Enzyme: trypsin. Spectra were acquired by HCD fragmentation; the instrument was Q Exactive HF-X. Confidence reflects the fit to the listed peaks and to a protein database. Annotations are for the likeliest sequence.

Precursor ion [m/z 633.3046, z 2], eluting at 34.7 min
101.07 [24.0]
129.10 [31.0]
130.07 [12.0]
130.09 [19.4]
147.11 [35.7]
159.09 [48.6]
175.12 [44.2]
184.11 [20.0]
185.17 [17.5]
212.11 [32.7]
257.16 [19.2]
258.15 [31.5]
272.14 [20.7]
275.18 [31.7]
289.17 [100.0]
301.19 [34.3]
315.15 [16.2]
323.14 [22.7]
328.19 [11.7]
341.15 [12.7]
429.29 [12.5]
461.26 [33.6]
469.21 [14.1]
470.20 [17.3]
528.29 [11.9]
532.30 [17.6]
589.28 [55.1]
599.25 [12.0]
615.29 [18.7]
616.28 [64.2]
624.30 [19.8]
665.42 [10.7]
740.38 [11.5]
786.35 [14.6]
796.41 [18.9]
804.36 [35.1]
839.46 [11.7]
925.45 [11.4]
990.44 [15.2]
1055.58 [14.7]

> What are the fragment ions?
147.11  y1 +K
275.18  y2 +Q
461.26  y3 +W
532.30  y4 +A
796.41  y6 +YT
925.45  y7 +E
341.15  b3 +(pyro)-QTQ
470.20  b4 +E
129.10  y1-H2O
130.09  y1-NH3
257.16  y2-H2O
258.15  y2-NH3
323.14  b3-H2O
624.30  prec-H2O++
101.07  Q immonium
159.09  W immonium

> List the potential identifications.
(pyro)-QTQEYTAWQK (99%)

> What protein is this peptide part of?
UPF0342 protein KIJ07_06480 (KIJ07_06480, A0ABS7V3S1, Leuconostoc gelidum), residues 18 to 27 (shared; other genes: 1).

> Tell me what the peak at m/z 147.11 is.
Peak m/z 147.11 -> y1: the last residue (K), charge 1+.

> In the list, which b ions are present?
b3 and b4.

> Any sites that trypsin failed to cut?
Zero.